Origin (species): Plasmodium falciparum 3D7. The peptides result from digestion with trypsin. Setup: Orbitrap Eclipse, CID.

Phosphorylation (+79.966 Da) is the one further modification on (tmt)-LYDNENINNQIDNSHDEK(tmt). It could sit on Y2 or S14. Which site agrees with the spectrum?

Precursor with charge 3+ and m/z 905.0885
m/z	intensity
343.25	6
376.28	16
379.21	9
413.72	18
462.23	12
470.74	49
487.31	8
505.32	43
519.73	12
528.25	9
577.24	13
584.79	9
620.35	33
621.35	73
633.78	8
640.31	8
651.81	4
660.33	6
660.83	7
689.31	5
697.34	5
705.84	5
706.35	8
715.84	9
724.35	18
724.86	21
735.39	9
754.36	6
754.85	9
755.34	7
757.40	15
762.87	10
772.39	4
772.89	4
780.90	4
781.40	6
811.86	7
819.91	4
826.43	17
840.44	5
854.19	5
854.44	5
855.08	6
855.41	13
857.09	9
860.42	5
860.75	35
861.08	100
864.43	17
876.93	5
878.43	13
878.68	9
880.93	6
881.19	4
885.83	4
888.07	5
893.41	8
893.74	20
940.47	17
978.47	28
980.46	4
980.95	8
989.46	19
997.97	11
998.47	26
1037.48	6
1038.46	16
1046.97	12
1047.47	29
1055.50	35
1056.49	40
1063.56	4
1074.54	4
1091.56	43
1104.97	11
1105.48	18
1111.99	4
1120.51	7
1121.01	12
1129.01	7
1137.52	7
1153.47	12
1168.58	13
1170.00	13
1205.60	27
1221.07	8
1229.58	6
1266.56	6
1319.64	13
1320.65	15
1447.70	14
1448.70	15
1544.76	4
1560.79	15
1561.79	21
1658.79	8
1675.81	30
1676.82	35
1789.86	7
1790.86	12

b3 at 621.35, b7 at 1091.56 and b12 at 1675.81 can be matched with the modification on S14, but not with it on Y2. With the modification at S14, the peptide reads (tmt)-LYDNENINNQIDNS(ph)HDEK(tmt).

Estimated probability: 99%
Ions assigned: 376.28 is y1 | 505.32 is y2 | 620.35 is y3 | 757.40 is y4 | 379.21 is y4++ | 519.73 is y6++ | 1153.47 is y7 | 577.24 is y7++ | 1266.56 is y8 | 633.78 is y8++ | 811.86 is y11++ | 1046.97 is y15++ | 343.25 is b1 | 621.35 is b3 | 735.39 is b4 | 864.43 is b5 | 978.47 is b6 | 1091.56 is b7 | 1205.60 is b8 | 1319.64 is b9 | 1447.70 is b10 | 1560.79 is b11 | 1675.81 is b12 | 1789.86 is b13 | 1047.47 is b15++ | 1104.97 is b16++ | 487.31 is y2-H2O | 826.43 is y5-H3PO4 | 413.72 is y5-H3PO4++ | 940.47 is y6-H3PO4 | 470.74 is y6-H3PO4++ | 1055.50 is y7-H3PO4 | 528.25 is y7-H3PO4++ | 1168.58 is y8-H3PO4 | 584.79 is y8-H3PO4++ | 689.31 is y9-NH3++ | 705.84 is y10-H3PO4++ | 762.87 is y11-H3PO4++ | 997.97 is y15-H3PO4++ | 1074.54 is b7-NH3 | 1658.79 is b12-NH3 | 998.47 is b15-H3PO4++ | 1120.51 is b17-H3PO4++ | 1063.56 is a7 | 1056.49 is y7-H3PO4 isotope | 1105.48 is b16++ isotope | 1121.01 is b17-H3PO4++ isotope | 1320.65 is b9 isotope | 1448.70 is b10 isotope | 1561.79 is b11 isotope | 1676.82 is b12 isotope | 1790.86 is b13 isotope